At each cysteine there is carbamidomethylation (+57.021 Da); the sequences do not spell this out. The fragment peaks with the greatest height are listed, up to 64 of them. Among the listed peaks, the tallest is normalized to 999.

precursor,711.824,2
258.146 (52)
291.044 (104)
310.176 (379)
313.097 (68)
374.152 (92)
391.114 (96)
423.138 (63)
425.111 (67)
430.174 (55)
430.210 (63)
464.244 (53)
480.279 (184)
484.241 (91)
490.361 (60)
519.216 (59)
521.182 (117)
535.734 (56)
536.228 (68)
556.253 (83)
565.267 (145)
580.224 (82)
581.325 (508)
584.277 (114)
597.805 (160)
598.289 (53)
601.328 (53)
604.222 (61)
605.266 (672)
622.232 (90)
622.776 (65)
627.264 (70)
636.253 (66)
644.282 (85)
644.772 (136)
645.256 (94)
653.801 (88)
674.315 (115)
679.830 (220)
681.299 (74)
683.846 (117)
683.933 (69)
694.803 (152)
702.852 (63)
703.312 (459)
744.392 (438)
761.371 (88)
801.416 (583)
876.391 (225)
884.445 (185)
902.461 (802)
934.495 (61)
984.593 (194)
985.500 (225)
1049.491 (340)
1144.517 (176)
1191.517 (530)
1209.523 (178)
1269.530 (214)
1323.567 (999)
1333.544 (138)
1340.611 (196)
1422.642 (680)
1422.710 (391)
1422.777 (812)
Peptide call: VNCM[+15.9949]TGYTGLYK, 0.99
Modifications: oxidation on M4
Calculated monoisotopic mass: 1421.6319 Da
Intensity explained: 58%
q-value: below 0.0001
Measured neutral mass: 1421.633 Da
Peak identities: 1323.567 (y(11)); 902.461 (y(8)); 1422.642 (prec); 605.266 (y(10)²⁺); 801.416 (y(7)); 1191.517 (y(10)-H2O); 581.325 (y(5)); 703.312 (prec-NH3²⁺); 744.392 (y(6)); 310.176 (y(2)); 1049.491 (y(9)); 985.500 (y(9)-CH4SO); 884.445 (y(8)-H2O); 480.279 (y(4)); 1209.523 (y(10)); 521.182 (b(4)); 374.152 (b(3)); 622.232 (b(5)); 604.222 (b(5)-H2O)

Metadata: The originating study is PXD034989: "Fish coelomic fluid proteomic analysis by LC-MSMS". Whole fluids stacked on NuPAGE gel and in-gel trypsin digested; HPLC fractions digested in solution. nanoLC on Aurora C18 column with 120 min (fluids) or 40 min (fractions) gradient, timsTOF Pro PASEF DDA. Peptides were produced with trypsin as the protease. The instrument used was timsTOF Pro.